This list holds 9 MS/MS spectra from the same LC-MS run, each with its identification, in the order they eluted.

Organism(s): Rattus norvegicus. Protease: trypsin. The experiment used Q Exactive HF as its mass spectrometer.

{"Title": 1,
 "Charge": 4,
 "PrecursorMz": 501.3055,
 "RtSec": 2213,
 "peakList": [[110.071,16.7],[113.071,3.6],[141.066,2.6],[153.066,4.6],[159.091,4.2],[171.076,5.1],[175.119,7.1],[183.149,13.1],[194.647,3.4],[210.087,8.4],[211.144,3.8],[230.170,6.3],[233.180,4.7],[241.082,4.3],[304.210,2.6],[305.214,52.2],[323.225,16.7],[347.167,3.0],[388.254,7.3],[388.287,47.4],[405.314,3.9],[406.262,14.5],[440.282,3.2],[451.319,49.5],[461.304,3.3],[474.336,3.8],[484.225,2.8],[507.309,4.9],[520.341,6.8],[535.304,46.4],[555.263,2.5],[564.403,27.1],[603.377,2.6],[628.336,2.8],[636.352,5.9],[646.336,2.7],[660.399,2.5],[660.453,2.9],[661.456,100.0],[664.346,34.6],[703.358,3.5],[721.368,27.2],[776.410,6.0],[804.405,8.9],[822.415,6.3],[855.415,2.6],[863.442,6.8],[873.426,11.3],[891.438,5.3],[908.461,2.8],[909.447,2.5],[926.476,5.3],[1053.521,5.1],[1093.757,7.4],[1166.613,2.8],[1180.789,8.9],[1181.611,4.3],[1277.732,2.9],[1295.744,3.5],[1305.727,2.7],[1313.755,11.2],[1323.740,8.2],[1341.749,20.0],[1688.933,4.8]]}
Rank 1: [+304.2071]-TEEGTSK[+304.2071]PLK[+304.2071]
Match confidence: 99%
Close rivals: none
Molecular formula: C70[13C]21H155N15[15N]6O27
Intensity explained: 66%
Protein match: Inositol 1,4,5-trisphosphate-gated calcium channel ITPR1 (Itpr1, P29994)
Measured neutral mass: 2001.193 Da
Peaks accounted for:
- internal-PL-CO, 183.149
- internal-PL, 211.144
- cleaved tag, 305.214
- b1, 406.262
- y1, 451.319
- a2, 507.309
- internal-SK[+304.2071], 520.341
- b2, 535.304
- y2, 564.403
- a3, 636.352
- b3-H2O, 646.336
- y3, 661.456
- b3, 664.346
- b4-H2O, 703.358
- b4, 721.368
- b5-H2O, 804.405
- b5, 822.415
- b6-H2O, 891.438
- b6, 909.447
- y4, 1093.757
- y5, 1180.789
- a7, 1313.755
- b7-H2O, 1323.740
- b7, 1341.749

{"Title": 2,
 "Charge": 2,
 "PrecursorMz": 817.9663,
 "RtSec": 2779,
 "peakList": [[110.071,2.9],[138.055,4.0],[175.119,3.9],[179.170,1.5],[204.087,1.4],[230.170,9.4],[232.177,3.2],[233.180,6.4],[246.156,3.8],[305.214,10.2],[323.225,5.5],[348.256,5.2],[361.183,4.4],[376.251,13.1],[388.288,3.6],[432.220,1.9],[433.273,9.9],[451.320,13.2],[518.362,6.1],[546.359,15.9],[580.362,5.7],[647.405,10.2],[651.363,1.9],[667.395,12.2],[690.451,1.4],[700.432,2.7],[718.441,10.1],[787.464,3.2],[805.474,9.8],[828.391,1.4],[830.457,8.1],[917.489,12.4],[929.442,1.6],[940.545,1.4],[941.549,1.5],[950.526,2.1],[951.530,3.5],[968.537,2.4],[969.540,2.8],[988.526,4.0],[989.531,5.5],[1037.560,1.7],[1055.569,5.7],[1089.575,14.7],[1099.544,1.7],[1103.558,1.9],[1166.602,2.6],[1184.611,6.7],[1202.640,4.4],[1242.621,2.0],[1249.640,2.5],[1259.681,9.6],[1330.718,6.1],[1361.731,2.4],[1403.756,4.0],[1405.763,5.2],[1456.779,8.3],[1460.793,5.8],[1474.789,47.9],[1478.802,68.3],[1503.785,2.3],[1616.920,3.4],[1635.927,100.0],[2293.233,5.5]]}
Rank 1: [+304.2071]-AGITASYSEK[+304.2071]
Match confidence: 99%
Close rivals: none
Molecular formula: C60[13C]14H121N13[15N]4O23
Intensity explained: 38%
Protein match: Cation-independent mannose-6-phosphate receptor (Igf2r, G3V824)
Measured neutral mass: 1633.918 Da
Peaks accounted for:
- cleaved tag, 305.214
- a1, 348.256
- b1, 376.251
- b2, 433.273
- y1, 451.320
- a3, 518.362
- b3, 546.359
- y2, 580.362
- b4, 647.405
- y3, 667.395
- a5, 690.451
- b5-H2O, 700.432
- b5, 718.441
- b6-H2O, 787.464
- b6, 805.474
- y4, 830.457
- y5, 917.489
- a7, 940.545
- a7 iso1, 941.549
- b7-H2O, 950.526
- b7, 968.537
- b7 iso1, 969.540
- y6, 988.526
- b8-H2O, 1037.560
- b8, 1055.569
- y7, 1089.575
- b9-H2O, 1166.602
- b9, 1184.611
- y9, 1259.681

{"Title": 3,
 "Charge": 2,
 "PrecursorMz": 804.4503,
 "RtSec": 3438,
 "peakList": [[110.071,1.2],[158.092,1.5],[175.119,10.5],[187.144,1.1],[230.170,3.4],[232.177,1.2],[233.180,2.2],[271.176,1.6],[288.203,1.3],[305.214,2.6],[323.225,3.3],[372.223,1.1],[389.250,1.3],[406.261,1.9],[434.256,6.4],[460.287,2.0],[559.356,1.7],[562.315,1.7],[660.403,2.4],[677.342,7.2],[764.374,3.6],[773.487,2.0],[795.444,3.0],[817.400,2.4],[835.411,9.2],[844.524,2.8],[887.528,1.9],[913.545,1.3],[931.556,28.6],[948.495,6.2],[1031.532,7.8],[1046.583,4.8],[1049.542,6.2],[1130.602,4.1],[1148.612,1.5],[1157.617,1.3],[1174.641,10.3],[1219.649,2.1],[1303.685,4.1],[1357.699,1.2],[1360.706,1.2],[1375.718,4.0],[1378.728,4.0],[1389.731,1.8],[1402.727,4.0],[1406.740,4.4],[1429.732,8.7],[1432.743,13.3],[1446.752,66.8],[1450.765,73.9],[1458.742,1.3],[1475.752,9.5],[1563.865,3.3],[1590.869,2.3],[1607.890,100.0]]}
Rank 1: [+304.2071]-EQDSALTVATLR
Match confidence: 99%
Close rivals: none
Molecular formula: C62[13C]7H119N17[15N]2O24
Intensity explained: 52%
Measured neutral mass: 1606.886 Da
Peaks accounted for:
- y1-NH3, 158.092
- y1, 175.119
- y2-NH3, 271.176
- y2, 288.203
- cleaved tag, 305.214
- y3-NH3, 372.223
- y3, 389.250
- a1, 406.261
- b1, 434.256
- y4, 460.287
- y5, 559.356
- b2, 562.315
- y6, 660.403
- b3, 677.342
- b4, 764.374
- y7, 773.487
- prec-H2O^2, 795.444
- b5-H2O, 817.400
- b5, 835.411
- y8, 844.524
- y9-H2O, 913.545
- y9, 931.556
- b6, 948.495
- b7-H2O, 1031.532
- y10, 1046.583
- b7, 1049.542
- b8-H2O, 1130.602
- b8, 1148.612
- y11-NH3, 1157.617
- y11, 1174.641
- b9, 1219.649
- prec, 1607.890

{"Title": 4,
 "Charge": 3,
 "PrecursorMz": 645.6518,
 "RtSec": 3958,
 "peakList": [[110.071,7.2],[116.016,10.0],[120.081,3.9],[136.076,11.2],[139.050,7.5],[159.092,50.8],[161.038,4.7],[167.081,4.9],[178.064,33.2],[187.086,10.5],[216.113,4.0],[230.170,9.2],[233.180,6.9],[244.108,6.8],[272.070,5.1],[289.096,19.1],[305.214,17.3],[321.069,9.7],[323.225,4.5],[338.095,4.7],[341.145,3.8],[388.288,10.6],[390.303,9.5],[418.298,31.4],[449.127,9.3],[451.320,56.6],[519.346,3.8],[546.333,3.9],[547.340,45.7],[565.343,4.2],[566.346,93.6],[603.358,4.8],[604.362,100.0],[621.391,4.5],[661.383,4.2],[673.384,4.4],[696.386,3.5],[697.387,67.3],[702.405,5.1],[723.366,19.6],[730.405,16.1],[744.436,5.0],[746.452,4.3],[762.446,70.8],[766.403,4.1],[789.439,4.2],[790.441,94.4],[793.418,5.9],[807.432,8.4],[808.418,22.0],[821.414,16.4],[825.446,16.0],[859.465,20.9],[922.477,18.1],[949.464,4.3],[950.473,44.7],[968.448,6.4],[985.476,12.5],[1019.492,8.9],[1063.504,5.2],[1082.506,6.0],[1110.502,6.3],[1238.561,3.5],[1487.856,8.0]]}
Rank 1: [+304.2071]-LEGWC[+57.0215]C[+57.0215]QMDK[+304.2071]
Match confidence: 99%
Close rivals: none
Molecular formula: C70[13C]14H133N17[15N]4O24S3
Intensity explained: 74%
Protein match: Disks large-associated protein 4 (Dlgap4, P97839)
Measured neutral mass: 1933.934 Da
Peaks accounted for:
- immonium W, 159.092
- internal-GW-CO, 216.113
- internal-GW, 244.108
- internal-C[+57.0215]Q, 289.096
- cleaved tag, 305.214
- internal-C[+57.0215]C[+57.0215], 321.069
- a1, 390.303
- b1, 418.298
- internal-C[+57.0215]C[+57.0215]Q, 449.127
- y1, 451.320
- a2, 519.346
- b2, 547.340
- y2, 566.346
- b3, 604.362
- y3, 697.387
- a4, 762.446
- b4, 790.441
- y4-H2O, 807.432
- y4-NH3, 808.418
- y4, 825.446
- a5, 922.477
- b5, 950.473
- y5-NH3, 968.448
- y5, 985.476
- a6, 1082.506
- b6, 1110.502
- b7, 1238.561

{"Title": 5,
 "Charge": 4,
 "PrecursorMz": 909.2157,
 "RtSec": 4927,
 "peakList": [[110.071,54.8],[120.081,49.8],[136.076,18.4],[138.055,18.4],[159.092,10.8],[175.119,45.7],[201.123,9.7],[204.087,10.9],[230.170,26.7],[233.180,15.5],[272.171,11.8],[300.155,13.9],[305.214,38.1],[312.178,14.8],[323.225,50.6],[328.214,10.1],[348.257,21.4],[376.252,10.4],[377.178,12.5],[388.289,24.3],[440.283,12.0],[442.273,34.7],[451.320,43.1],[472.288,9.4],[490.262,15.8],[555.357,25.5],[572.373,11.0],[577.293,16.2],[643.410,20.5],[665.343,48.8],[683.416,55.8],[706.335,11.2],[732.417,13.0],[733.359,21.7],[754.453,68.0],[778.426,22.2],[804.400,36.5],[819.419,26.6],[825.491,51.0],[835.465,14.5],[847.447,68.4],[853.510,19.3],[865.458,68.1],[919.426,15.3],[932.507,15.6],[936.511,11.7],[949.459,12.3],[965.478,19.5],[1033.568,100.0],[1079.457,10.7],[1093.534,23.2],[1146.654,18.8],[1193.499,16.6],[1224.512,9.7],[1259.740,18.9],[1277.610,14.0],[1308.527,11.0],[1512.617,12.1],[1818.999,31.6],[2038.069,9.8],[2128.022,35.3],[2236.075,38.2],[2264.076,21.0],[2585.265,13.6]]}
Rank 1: [+304.2071]-ASSDLSIASSEEDK[+304.2071]LSQNAC[+57.0215]ILESVSER
Match confidence: 99%
Close rivals: none
Molecular formula: C138[13C]14H255N37[15N]4O58S
Intensity explained: 29%
Protein match: STE20-like serine/threonine-protein kinase (Slk, O08815)
Measured neutral mass: 3632.834 Da
Peaks accounted for:
- y1, 175.119
- cleaved tag, 305.214
- a1, 348.257
- b1, 376.252
- y4, 490.262
- y5, 577.293
- b4, 665.343
- y6, 706.335
- b5, 778.426
- y18^3, 804.400
- y7, 819.419
- b6-H2O, 847.447
- b6, 865.458
- y8, 932.507
- y11, 1277.610
- y20, 2585.265

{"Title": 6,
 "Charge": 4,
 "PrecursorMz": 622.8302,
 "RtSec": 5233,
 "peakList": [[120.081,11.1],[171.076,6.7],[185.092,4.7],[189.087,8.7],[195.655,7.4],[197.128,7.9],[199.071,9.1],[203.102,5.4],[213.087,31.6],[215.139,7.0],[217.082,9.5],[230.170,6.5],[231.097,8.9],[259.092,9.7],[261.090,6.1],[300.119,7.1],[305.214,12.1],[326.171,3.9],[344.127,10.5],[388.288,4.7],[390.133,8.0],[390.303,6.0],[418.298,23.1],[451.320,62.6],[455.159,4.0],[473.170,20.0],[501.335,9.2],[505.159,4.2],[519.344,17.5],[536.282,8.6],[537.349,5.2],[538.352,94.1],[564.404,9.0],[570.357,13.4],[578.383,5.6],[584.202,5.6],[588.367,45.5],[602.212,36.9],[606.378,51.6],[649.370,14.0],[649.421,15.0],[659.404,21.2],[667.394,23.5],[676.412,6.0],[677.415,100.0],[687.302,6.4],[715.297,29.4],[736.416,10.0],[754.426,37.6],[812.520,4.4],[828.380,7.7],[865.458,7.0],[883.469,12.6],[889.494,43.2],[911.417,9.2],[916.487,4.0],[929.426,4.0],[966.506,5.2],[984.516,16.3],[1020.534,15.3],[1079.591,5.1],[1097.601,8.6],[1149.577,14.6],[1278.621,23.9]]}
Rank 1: [+304.2071]-ITSAPDMEEILTESESK[+304.2071]
Match confidence: 99%
Close rivals: none
Molecular formula: C94[13C]14H180N20[15N]4O39S
Intensity explained: 87%
Protein match: Translin-associated protein X (Tsnax, Q9JHB5)
Measured neutral mass: 2487.292 Da
Peaks accounted for:
- internal-TS-H2O, 171.076
- internal-PD-CO, 185.092
- internal-TS, 189.087
- internal-LT-H2O, 197.128
- internal-ES-H2O, 199.071
- internal-TE-CO, 203.102
- internal-PD, 213.087
- internal-LT, 215.139
- internal-ES, 217.082
- internal-TE, 231.097
- internal-EE, 259.092
- internal-ME, 261.090
- cleaved tag, 305.214
- internal-PDM, 344.127
- internal-MEE, 390.133
- a1, 390.303
- b1, 418.298
- y1, 451.320
- internal-PDME, 473.170
- b2-H2O, 501.335
- internal-DMEE, 505.159
- b2, 519.344
- y2, 538.352
- a3, 578.383
- b3-H2O, 588.367
- internal-PDMEE, 602.212
- b3, 606.378
- a4, 649.421
- b4-H2O, 659.404
- y3, 667.394
- b4, 677.415
- internal-PDMEEI, 715.297
- y4-H2O, 736.416
- y4, 754.426
- y5-H2O, 865.458
- y5, 883.469
- b6, 889.494
- y6-H2O, 966.506
- y6, 984.516
- b7, 1020.534
- y7-H2O, 1079.591
- y7, 1097.601
- b8, 1149.577
- b9, 1278.621

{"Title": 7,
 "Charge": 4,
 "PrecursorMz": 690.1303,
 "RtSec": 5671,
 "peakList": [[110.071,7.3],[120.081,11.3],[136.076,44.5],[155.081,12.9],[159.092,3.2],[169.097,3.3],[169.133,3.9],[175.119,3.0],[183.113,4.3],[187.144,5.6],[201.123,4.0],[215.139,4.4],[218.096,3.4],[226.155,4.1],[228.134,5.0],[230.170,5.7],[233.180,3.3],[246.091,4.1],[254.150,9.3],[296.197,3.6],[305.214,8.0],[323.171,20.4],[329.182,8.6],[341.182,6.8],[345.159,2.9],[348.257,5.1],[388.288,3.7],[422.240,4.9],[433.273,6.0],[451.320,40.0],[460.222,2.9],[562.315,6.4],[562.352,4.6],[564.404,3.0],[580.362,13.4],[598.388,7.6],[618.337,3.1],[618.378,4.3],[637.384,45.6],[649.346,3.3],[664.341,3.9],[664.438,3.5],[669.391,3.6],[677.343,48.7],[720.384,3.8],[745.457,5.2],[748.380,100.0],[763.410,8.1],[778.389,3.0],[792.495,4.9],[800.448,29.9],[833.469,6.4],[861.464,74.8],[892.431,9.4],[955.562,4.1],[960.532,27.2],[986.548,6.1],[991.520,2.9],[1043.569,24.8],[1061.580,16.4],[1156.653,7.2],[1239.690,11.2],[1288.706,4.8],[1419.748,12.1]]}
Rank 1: [+304.2071]-GAEDALVTLNMVPGVSVYGEK[+304.2071]
Match confidence: 99%
Close rivals: none
Molecular formula: C110[13C]14H203N25[15N]4O38S
Intensity explained: 81%
Protein match: RCG32973 (Fbll1, A6HDI9)
Measured neutral mass: 2756.492 Da
Peaks accounted for:
- immonium Y, 136.076
- internal-PG, 155.081
- internal-VT-H2O, 183.113
- internal-TL-CO, 187.144
- internal-VT, 201.123
- internal-TL, 215.139
- internal-NM-CO, 218.096
- internal-LN, 228.134
- internal-NM, 246.091
- internal-VPG, 254.150
- cleaved tag, 305.214
- internal-TLN, 329.182
- internal-PGVS, 341.182
- internal-NMV, 345.159
- b2, 433.273
- y1, 451.320
- internal-TLNM, 460.222
- b3, 562.315
- y2-H2O, 562.352
- y2, 580.362
- y3, 637.384
- a4, 649.346
- b4, 677.343
- a5, 720.384
- b5, 748.380
- y4, 800.448
- a6, 833.469
- b6, 861.464
- b7, 960.532
- y6, 986.548
- b8-H2O, 1043.569
- b8, 1061.580
- b9-H2O, 1156.653
- y9, 1239.690
- b10, 1288.706
- b11, 1419.748

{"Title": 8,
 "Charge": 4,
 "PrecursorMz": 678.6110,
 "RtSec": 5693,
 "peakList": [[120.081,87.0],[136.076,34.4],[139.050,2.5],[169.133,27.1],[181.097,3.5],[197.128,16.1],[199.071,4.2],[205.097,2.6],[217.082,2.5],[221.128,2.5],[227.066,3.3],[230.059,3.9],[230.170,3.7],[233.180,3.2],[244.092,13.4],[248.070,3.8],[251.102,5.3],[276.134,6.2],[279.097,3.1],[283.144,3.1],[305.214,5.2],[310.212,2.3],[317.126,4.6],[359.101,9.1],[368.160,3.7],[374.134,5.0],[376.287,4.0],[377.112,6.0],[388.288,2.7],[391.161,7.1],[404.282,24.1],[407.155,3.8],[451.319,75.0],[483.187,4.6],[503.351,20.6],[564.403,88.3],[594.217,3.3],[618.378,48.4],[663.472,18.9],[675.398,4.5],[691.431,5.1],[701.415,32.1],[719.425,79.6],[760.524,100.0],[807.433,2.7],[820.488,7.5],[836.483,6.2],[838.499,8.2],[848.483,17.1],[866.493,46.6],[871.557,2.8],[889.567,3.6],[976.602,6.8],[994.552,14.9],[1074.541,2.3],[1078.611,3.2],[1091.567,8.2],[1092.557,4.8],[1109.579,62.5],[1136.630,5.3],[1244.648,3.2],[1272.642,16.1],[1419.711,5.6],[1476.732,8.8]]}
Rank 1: [+304.2071]-VVDTFQDYFGVC[+57.0215]SEPVIK[+304.2071]
Match confidence: 99%
Close rivals: none
Molecular formula: C112[13C]14H193N23[15N]4O36S
Intensity explained: 94%
Protein match: AP-3 complex subunit mu-2 (Ap3m2, P53678)
Measured neutral mass: 2710.415 Da
Peaks accounted for:
- immonium F, 120.081
- immonium Y, 136.076
- internal-PV-CO, 169.133
- internal-PV, 197.128
- internal-DT-H2O, 199.071
- internal-FG, 205.097
- internal-DT, 217.082
- internal-C[+57.0215]S-H2O, 230.059
- internal-QD, 244.092
- internal-C[+57.0215]S, 248.070
- internal-DY-CO, 251.102
- internal-FQ, 276.134
- internal-DY, 279.097
- cleaved tag, 305.214
- internal-PVI, 310.212
- internal-GVC[+57.0215], 317.126
- internal-C[+57.0215]SE-H2O, 359.101
- internal-YFG, 368.160
- a1, 376.287
- internal-C[+57.0215]SE, 377.112
- internal-FQD, 391.161
- b1, 404.282
- internal-QDY, 407.155
- y1, 451.319
- internal-DYFG, 483.187
- b2, 503.351
- y2, 564.403
- b3, 618.378
- y3, 663.472
- a4, 691.431
- b4-H2O, 701.415
- b4, 719.425
- y4, 760.524
- a5, 838.499
- b5-H2O, 848.483
- b5, 866.493
- y5-H2O, 871.557
- y5, 889.567
- y6, 976.602
- b6, 994.552
- b7-H2O, 1091.567
- b7-NH3, 1092.557
- b7, 1109.579
- y7, 1136.630
- a8, 1244.648
- b8, 1272.642
- b9, 1419.711
- b10, 1476.732

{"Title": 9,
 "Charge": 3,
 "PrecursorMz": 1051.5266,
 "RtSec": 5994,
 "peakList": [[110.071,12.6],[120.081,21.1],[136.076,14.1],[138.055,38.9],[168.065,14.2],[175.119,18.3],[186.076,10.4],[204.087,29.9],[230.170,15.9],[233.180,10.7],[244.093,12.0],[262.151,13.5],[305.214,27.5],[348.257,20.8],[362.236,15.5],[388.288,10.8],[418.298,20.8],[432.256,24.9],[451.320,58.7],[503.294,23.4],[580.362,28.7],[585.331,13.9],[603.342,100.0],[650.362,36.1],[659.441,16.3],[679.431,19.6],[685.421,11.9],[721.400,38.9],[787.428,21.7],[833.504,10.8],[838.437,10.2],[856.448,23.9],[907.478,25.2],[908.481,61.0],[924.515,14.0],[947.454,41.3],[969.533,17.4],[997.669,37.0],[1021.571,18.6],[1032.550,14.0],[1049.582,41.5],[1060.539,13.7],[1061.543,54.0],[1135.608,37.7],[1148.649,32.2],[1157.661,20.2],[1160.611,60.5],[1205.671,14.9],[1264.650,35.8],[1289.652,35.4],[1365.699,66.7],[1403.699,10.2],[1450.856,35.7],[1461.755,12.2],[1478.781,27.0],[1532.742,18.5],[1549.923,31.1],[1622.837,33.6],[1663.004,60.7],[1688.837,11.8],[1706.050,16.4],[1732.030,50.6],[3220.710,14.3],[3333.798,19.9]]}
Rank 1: [+304.2071]-GPGSPSC[+57.0215]LVENEGSLTENIWAFAGLSR
Match confidence: 90%
Close rivals: none
Molecular formula: C131[13C]7H215N35[15N]2O45S
Intensity explained: 26%
Protein match: SH2 domain containing 5 (Sh2d5, A0A096MJD8)
Measured neutral mass: 3151.558 Da
Peaks accounted for:
- immonium F, 120.081
- y1, 175.119
- y2, 262.151
- cleaved tag, 305.214
- b1, 362.236
- y4, 432.256
- y5, 503.294
- b4-H2O, 585.331
- b4, 603.342
- y6, 650.362
- y7, 721.400
- b6, 787.428
- y8, 907.478
- b7, 947.454
- a8, 1032.550
- b8, 1060.539